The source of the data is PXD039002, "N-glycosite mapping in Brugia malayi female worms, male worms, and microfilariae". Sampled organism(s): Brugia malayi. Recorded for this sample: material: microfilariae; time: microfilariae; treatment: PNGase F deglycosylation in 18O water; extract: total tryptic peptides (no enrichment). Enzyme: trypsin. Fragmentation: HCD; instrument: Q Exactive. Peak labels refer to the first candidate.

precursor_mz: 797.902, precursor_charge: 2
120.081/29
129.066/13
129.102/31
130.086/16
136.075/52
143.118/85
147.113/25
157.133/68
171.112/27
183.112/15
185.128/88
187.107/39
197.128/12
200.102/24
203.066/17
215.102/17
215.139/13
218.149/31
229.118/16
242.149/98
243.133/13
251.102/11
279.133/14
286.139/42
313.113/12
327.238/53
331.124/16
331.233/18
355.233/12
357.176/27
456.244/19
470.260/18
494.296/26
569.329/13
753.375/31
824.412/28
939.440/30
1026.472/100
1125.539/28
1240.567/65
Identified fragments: 1026.472 y10 | 242.149 b3 | 185.128 b2 | 143.118 internal GI-CO | 157.133 a2 | 1240.567 y12 | 327.238 a4 | 136.075 Y immonium | 286.139 internal GID | 187.107 internal VS | 218.149 y2 | 753.375 y7 | 129.102 y1-H2O | 939.440 y9 | 1125.539 y11 | 824.412 y8 | 171.112 internal GI | 357.176 internal AGID | 494.296 y4 | 147.113 y1 | 470.260 b5 | 331.233 y3 | 215.102 internal DV | 203.066 internal SD | 130.086 y1-NH3 | 331.124 internal SDAG | 229.118 internal ID | 129.066 internal AG | 569.329 b6 | 355.233 b4
Top candidate: LAGIDVSDAGSDYLAK - near certain
Mods: none | Chemical formula: C69H111N17O26 | Calculated mass: 1593.7886 Da | Bond coverage: 12 of 15 | Species: Brugia malayi | Neutral mass: 1593.789 Da | Order taken from the database: L1-A2, G10-D12